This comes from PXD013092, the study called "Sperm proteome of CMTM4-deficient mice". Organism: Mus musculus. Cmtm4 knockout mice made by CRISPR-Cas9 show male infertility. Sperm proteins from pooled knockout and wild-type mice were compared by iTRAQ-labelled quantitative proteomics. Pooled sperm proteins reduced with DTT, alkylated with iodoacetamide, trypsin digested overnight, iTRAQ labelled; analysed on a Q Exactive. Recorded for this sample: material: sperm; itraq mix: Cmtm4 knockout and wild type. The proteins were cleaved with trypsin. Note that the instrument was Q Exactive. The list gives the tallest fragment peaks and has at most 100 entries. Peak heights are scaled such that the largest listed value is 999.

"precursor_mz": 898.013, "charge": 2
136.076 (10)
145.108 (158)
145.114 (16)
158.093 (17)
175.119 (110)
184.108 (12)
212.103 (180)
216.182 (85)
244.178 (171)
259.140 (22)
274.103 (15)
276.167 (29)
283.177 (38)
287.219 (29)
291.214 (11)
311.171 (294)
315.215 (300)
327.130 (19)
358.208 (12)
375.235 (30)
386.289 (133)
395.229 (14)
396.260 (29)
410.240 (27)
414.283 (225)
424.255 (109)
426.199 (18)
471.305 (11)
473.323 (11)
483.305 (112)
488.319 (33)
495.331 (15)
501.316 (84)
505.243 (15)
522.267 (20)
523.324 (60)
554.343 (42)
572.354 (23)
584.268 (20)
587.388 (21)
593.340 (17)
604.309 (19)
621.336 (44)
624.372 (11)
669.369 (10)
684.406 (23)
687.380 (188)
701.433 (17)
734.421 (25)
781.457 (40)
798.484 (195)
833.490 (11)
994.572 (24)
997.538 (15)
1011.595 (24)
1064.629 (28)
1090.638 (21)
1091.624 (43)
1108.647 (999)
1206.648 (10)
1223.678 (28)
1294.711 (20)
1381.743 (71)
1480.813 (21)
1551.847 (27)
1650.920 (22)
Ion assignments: [(175.119, "y1"), (276.167, "y2"), (375.235, "y3"), (488.319, "y4"), (587.388, "y5"), (701.433, "y6"), (798.484, "y7"), (1011.595, "y9"), (1108.647, "y10"), (1223.678, "y11"), (1294.711, "y12"), (1381.743, "y13"), (1480.813, "y14"), (1551.847, "y15"), (244.178, "b1"), (315.215, "b2"), (414.283, "b3"), (501.316, "b4"), (572.354, "b5"), (687.380, "b6"), (997.538, "b9"), (158.093, "y1-NH3"), (259.140, "y2-NH3"), (358.208, "y3-NH3"), (684.406, "y6-NH3"), (781.457, "y7-NH3"), (994.572, "y9-NH3"), (1090.638, "y10-H2O"), (1091.624, "y10-NH3"), (1206.648, "y11-NH3"), (483.305, "b4-H2O"), (554.343, "b5-H2O"), (669.369, "b6-H2O"), (216.182, "a1"), (287.219, "a2"), (386.289, "a3"), (473.323, "a4"), (184.108, "int. PN-CO"), (212.103, "int. PN"), (274.103, "int. SAD"), (311.171, "int. PNV"), (327.130, "int. DPN"), (410.240, "int. VPNV"), (424.255, "int. PNVI"), (426.199, "int. DPNV"), (522.267, "int. PNVPN"), (523.324, "int. PNVIV"), (621.336, "int. PNVPNV"), (624.372, "int. PNVIVT"), (145.108, "tag ion")]
Sequence: (+144.10)-VAVSADPNVPNVIVTR
Reliability: 0.99
Other contenders: none in contention
Elemental formula: C76[13C]3H135N22[15N]O24
Bonds covered: 14 of 15
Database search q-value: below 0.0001
Stretches of unproven order: N8-V9